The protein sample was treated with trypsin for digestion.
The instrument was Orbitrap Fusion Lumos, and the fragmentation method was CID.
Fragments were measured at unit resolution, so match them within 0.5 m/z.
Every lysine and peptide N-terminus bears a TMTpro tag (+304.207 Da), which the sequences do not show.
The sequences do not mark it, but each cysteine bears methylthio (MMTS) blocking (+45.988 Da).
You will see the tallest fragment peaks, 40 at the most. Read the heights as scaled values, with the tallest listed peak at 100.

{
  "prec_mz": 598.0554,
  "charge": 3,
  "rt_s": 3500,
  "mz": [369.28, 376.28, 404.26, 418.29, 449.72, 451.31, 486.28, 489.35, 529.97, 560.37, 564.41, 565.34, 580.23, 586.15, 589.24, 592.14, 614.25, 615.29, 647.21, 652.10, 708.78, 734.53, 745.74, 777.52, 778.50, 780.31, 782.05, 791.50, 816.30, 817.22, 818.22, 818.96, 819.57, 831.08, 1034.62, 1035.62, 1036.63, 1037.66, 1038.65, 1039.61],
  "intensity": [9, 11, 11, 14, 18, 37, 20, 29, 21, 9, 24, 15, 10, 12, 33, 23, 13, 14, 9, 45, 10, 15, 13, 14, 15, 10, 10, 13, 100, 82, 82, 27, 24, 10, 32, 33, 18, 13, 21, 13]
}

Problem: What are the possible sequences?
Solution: KYASGLLK 98%

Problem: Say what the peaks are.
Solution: 369.28 b1 2+, 451.31 y1, 486.28 b3 2+, 529.97 b4 2+, 564.41 y2, 592.14 prec-H2O 3+, 615.29 b6 2+, 734.53 y4